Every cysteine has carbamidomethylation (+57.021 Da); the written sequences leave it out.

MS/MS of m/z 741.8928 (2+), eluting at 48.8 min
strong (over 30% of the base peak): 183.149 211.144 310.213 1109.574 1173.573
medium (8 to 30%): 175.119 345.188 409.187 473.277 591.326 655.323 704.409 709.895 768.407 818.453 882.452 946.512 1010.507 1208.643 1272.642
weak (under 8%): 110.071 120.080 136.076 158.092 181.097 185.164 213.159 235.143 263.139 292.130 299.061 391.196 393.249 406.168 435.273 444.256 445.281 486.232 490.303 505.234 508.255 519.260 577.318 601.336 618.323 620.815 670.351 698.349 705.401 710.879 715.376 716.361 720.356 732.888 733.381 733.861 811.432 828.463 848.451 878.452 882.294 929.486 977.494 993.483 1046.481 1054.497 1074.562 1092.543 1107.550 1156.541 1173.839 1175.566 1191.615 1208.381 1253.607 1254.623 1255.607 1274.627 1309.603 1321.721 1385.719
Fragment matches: 120.080: Imm-F | 136.076: Imm-Y | 158.092: y1-NH3 | 175.119: y1 | 183.149: a2 | 185.164: int(LV-CO) | 211.144: b2 | 213.159: int(LV) | 235.143: int(VY-CO) | 263.139: int(VY) | 292.130: int(YQ) | 310.213: b3 | 345.188: y3-CH4SO | 391.196: int(VYQ) | 409.187: y3 | 444.256: y4-CH4SO | 445.281: a4 | 473.277: b4 | 508.255: y4 | 519.260: int(YQNI) | 591.326: y5-CH4SO | 601.336: b5 | 655.323: y5 | 698.349: b6-NH3 | 704.409: y6-CH4SO | 709.895: parent-CH4SO(2+) | 715.376: b6 | 732.888: parent-H2O(2+) | 733.381: parent-NH3(2+) | 768.407: y6 | 811.432: b7-NH3 | 818.453: y7-CH4SO | 828.463: b7 | 882.452: y7 | 946.512: y8-CH4SO | 993.483: y8-NH3 | 1010.507: y8 | 1109.574: y9-CH4SO | 1156.541: y9-NH3 | 1173.573: y9 | 1208.643: y10-CH4SO | 1254.623: y10-H2O | 1255.607: y10-NH3 | 1272.642: y10 | 1321.721: y11-CH4SO | 1385.719: y11
First choice: PLVYQNIFVSM(+15.99)R, probability 99%
Mods: oxidation on M11 | Theoretical neutral mass: 1481.7701 Da | Mass error: +0.7 ppm | Explained intensity: 90% | Bond coverage: 10 of 11 | Species: Homo sapiens | Order not fixed by the main ion series: S10-M11

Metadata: Biological source: Homo sapiens. The proteins were cleaved with trypsin. Precursor fragmentation: HCD.